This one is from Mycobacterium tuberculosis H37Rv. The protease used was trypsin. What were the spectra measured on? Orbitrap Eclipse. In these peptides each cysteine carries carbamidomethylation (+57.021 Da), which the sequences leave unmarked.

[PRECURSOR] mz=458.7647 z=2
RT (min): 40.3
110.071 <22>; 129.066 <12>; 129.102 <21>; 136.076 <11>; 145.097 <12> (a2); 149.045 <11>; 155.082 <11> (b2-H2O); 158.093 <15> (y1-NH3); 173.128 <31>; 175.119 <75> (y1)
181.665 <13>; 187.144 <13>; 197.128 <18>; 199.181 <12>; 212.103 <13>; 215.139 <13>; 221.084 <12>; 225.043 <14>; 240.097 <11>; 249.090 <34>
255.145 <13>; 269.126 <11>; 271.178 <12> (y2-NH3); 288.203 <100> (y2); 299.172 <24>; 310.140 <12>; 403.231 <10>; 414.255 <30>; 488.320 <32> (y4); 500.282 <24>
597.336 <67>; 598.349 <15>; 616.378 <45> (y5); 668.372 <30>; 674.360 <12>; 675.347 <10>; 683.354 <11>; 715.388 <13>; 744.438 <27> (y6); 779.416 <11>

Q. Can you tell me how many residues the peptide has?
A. 8 residues.

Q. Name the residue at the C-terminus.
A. R, arginine.

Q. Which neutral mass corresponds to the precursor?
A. Neutral mass = 2 × (m/z − 1.00728) = 915.515 Da.

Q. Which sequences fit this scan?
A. ATQQSLLR
Estimated confidence: 98%
Lower-ranked matches: n/a
Likely interfering peptide: M(+15.99)TAPPDLR, 2+, precursor 458.73. Ions: 249.09 -> b2, 403.23 -> y3, 500.28 -> y4, 597.34 -> y5, 668.37 -> y6